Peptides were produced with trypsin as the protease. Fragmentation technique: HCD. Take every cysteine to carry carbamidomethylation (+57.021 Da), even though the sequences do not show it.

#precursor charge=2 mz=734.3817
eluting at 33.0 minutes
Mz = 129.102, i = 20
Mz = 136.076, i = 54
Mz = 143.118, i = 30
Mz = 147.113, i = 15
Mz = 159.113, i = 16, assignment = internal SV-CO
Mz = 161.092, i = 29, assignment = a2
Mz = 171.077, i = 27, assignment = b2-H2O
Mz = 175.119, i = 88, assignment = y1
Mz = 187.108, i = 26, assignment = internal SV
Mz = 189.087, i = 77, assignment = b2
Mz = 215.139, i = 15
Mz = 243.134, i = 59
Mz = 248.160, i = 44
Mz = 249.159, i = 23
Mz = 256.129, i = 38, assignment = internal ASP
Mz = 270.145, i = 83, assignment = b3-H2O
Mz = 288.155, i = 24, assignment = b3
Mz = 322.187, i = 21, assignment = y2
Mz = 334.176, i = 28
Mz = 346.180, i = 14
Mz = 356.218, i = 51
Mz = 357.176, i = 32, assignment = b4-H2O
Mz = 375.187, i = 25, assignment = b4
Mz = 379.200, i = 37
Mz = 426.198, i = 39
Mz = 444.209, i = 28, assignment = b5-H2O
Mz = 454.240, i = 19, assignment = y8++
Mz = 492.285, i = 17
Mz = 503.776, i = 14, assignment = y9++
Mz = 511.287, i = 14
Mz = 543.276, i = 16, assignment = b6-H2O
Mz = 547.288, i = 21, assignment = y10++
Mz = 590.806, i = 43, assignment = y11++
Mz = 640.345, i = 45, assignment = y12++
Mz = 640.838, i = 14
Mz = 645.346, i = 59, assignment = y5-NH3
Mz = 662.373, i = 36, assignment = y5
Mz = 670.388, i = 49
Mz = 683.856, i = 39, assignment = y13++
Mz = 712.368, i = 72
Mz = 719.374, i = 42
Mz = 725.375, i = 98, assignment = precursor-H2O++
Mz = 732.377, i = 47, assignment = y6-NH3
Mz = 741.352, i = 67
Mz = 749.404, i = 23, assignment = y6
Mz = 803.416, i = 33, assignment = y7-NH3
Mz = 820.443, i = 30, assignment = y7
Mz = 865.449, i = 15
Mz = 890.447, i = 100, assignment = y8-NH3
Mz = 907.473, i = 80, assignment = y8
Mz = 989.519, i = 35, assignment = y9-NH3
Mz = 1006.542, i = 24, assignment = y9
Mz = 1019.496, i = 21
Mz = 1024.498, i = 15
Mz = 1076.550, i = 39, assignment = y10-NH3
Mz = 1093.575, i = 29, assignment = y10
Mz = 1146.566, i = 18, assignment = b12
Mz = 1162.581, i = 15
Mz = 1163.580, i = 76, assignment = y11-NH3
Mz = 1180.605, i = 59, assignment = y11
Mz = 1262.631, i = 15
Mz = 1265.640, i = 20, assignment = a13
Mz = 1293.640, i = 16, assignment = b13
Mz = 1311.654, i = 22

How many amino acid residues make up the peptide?
Residue count: 14.

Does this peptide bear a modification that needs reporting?
No reportable modification.

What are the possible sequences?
{"TSVSSVSASPSRFR": 0.99}

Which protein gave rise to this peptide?
Neurofilament heavy polypeptide (NEFH, P12036), residues 53 to 66.